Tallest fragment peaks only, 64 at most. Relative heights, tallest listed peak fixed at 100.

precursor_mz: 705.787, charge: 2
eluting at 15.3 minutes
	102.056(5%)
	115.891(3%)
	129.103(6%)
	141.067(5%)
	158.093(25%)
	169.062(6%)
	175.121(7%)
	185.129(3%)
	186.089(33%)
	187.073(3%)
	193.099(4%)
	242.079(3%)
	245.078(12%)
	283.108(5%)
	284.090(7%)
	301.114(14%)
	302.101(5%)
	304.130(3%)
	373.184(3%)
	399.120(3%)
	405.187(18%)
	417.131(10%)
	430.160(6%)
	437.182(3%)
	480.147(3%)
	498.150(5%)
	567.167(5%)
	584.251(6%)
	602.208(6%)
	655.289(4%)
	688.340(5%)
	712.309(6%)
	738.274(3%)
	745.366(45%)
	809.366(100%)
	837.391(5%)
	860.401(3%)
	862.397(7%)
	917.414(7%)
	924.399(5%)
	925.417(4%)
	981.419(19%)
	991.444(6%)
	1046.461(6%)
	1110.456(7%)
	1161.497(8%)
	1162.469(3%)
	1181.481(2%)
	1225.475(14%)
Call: NADEGDPGAFM[Oxidation]DR
Match confidence: confident, 99%
Formula: C56H83N17O24S; Intensity explained: 82%; Backbone bonds with an ion: 10 of 12; Observed mass: 1409.559 Da; Specificity: one end was not made by the enzyme; Order not shown by the fragments: N1-A2, M11-D12
Explained peaks:
	102.056(5%) E immonium
	115.891(3%) none
	129.103(6%) none
	141.067(5%) none
	158.093(25%) a2
	169.062(6%) b2-NH3
	175.121(7%) y1
	185.129(3%) none
	186.089(33%) b2
	187.073(3%) AD internal
	193.099(4%) none
	242.079(3%) none
	245.078(12%) DE internal
	283.108(5%) b3-H2O
	284.090(7%) b3-NH3
	301.114(14%) b3
	302.101(5%) DEG internal
	304.130(3%) none
	373.184(3%) y3-CH4SO
	399.120(3%) none
	405.187(18%) y7++
	417.131(10%) DEGD internal
	430.160(6%) b4
	437.182(3%) y3
	480.147(3%) none
	498.150(5%) none
	567.167(5%) none
	584.251(6%) y4
	602.208(6%) b6
	655.289(4%) y5
	688.340(5%) none
	712.309(6%) y6
	738.274(3%) b8-H2O
	745.366(45%) y7-CH4SO
	809.366(100%) y7
	837.391(5%) none
	860.401(3%) none
	862.397(7%) none
	917.414(7%) y9-CH4SO
	924.399(5%) y8
	925.417(4%) none
	981.419(19%) y9
	991.444(6%) none
	1046.461(6%) y10-CH4SO
	1110.456(7%) y10
	1161.497(8%) none
	1162.469(3%) none
	1181.481(2%) none
	1225.475(14%) y11

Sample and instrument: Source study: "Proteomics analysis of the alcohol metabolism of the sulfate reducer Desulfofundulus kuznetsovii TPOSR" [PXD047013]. Sample: Desulfofundulus sp. TPOSR. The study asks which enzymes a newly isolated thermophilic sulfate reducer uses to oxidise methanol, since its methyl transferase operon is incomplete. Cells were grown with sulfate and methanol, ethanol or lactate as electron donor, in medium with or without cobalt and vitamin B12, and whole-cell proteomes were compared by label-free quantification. The sample: strain: TPOSR (DSM 110707); genome: GCF_011393055.1; material: cells; treatment: methanol (20 mM) as electron donor; time: mid-exponential phase. Digestion: trypsin. Instrument: Orbitrap Exploris 480; fragmentation: HCD.